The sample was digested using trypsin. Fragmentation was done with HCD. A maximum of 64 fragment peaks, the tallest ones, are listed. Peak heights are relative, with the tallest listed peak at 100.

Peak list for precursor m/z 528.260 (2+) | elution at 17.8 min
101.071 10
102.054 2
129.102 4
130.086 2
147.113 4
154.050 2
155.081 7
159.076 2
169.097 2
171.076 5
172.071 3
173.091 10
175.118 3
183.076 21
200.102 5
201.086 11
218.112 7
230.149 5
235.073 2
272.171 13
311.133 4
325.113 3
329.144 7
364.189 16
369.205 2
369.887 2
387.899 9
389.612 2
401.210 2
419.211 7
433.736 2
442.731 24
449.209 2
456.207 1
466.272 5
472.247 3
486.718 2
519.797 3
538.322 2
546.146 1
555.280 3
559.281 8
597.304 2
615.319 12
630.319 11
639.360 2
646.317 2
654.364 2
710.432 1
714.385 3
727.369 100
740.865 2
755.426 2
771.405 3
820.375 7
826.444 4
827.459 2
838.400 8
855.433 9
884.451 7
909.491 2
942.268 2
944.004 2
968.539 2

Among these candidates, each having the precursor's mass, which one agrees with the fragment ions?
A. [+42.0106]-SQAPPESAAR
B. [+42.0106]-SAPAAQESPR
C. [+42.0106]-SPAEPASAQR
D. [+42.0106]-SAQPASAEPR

The answer is [+42.0106]-SAQPASAEPR, option D. Count of matched b and y ions: 5 for A, 4 for B, 1 for C and 11 for D.

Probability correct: 99%
Assigned peaks: 101.07 imm Q, 102.05 a1, 159.08 AS internal, 169.10 PA internal, 173.09 a2, 175.12 y1, 183.08 b2-H2O, 200.10 AQ internal, 201.09 b2, 272.17 y2, 311.13 b3-H2O, 329.14 b3, 364.19 y7++, 401.21 y3, 419.21 y8-H2O++, 456.21 PASAE internal, 472.25 y4, 559.28 y5, 630.32 y6, 727.37 y7, 838.40 y8-NH3, 855.43 y8